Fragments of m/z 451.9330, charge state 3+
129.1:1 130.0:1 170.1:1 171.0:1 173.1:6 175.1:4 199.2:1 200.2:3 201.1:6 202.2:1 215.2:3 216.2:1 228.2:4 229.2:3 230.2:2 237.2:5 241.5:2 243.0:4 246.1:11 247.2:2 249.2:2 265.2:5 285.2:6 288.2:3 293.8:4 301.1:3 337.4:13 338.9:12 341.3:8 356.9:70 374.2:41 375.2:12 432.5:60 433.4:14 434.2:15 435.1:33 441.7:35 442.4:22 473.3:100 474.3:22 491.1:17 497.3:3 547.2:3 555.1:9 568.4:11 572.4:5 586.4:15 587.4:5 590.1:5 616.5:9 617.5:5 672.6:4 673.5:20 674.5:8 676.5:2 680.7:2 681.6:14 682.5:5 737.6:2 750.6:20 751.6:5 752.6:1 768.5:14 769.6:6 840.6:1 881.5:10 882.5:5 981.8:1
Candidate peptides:
1. [Carbamidomethyl]-DKPVALSIVQAR (uncertain, 60%)
2. D[Carbamidomethyl]KPVALSIVQAR (outside chance, 20%)
3. DK[Carbamidomethyl]PVALSIVQAR (outside chance, 10%)
These differ only in where the modification sits.
Precursor neutral mass: 1352.777 Da
Peak labels (top candidate): 173.1 b1 | 175.1 y1 | 228.2 y2-H2O | 237.2 y4^2 | 246.1 y2 | 293.8 y5^2 | 301.1 b2 | 337.4 y6^2 | 341.3 b6^2 | 374.2 y3 | 375.2 y3 isotope | 432.5 b8-H2O^2 | 441.7 b8^2 | 473.3 y4 | 474.3 y4 isotope | 491.1 b9^2 | 497.3 b4 | 555.1 b10^2 | 568.4 b5 or y5-H2O | 586.4 y5 | 587.4 y5 isotope | 673.5 y6 | 674.5 y6 isotope | 681.6 b6 | 682.5 b6 isotope | 768.5 b7 | 769.6 b7 isotope | 881.5 b8 | 882.5 b8 isotope

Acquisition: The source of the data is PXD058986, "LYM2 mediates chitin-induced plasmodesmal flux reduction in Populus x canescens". The sample was obtained from Populus tremula x Populus alba. The protein sample was treated with trypsin for digestion. Instrument used: LTQ Orbitrap Velos. The fragment scans are low resolution (about ±0.5 m/z).